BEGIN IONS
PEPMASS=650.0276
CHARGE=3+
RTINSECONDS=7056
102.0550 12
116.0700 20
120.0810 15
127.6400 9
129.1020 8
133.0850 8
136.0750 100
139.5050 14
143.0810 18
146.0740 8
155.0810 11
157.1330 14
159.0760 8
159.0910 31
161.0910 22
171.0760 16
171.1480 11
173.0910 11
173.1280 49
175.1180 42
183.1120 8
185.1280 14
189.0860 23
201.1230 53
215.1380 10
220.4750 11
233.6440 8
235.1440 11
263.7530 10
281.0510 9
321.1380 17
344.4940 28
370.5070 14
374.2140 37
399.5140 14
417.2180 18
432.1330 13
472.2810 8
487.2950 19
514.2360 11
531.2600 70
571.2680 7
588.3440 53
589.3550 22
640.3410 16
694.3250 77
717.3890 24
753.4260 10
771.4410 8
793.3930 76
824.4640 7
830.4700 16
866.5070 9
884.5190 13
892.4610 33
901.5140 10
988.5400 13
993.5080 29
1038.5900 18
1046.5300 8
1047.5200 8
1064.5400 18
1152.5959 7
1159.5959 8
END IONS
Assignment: LSLWTGLLATVVYNQNR (prob. 99%)
Mods: none
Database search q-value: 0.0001
Source protein: Phenylalanine--tRNA ligase beta subunit (pheT, Q8XE32)
Residues: 546-562
Measured neutral mass: 1947.061 Da
Order not shown by the fragments: L1-S2, L3-L7, Q15-N16
Fragment ions: Imm-Y (136.0750), AT-H2O internal (155.0810), LA-CO internal (157.1330), TG internal (159.0760), Imm-W (159.0910), AT internal (173.0910), a2 (173.1280), y1 (175.1180), b2-H2O (183.1120), LA internal (185.1280), b2 (201.1230), y3 (417.2180), y4-NH3 (514.2360), y4 (531.2600), b6-H2O (640.3410), y5 (694.3250), b7-H2O (753.4260), b7 (771.4410), y6 (793.3930), b8-H2O (866.5070), b8 (884.5190), y7 (892.4610), y8 (993.5080), b10-H2O (1038.5900), y9-H2O (1046.5300), y9-NH3 (1047.5200), y9 (1064.5400)

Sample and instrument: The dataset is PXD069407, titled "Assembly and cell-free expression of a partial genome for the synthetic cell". The sample: material: cell-free expression reaction (PURE system); time: 16 h at 37 °C; extract: tryptic digest. Proteolysis: trypsin. The peptides were measured on Q Exactive.